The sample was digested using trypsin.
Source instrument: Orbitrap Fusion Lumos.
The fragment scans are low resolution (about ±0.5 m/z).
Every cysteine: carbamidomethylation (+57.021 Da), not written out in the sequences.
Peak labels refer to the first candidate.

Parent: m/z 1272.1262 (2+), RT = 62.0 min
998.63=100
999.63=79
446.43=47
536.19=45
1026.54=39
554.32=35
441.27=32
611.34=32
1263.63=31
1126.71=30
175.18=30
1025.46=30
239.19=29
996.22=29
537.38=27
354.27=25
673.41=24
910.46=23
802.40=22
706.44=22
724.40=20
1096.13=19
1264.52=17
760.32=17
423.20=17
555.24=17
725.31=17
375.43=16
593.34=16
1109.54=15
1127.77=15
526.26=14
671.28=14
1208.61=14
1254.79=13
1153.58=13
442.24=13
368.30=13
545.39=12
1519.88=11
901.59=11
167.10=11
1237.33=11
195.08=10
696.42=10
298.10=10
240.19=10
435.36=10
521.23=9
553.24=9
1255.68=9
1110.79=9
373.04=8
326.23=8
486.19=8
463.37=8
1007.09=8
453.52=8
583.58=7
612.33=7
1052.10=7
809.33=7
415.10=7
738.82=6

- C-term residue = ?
  R, arginine.

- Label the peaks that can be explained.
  {"y(1)": 175.18, "y(3)": 375.43, "y(4)": 446.43, "y(5)": 545.39, "y(6)": 673.41, "y(7)": 802.40, "y(8)": 901.59, "y(9)": 998.63, "y(10)": 1126.71, "y(20)^2": 1052.10, "b(2)": 239.19, "b(3)": 354.27, "b(4)": 441.27, "b(5)": 554.32, "b(6)": 611.34, "b(7)": 724.40, "b(9)": 910.46, "b(10)": 1025.46, "b(4)-H2O": 423.20, "b(5)-H2O": 536.19, "b(6)-H2O": 593.34, "b(7)-H2O": 706.44, "a(3)": 326.23, "a(5)": 526.26, "a(7)": 696.42, "b(4) iso1": 442.24, "b(5) iso1": 555.24, "b(6) iso1": 612.33, "y(9) iso1": 999.63, "y(10) iso1": 1127.77}

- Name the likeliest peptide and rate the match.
  THDSIGLGEDGPTHQPVEQVASLR (99%)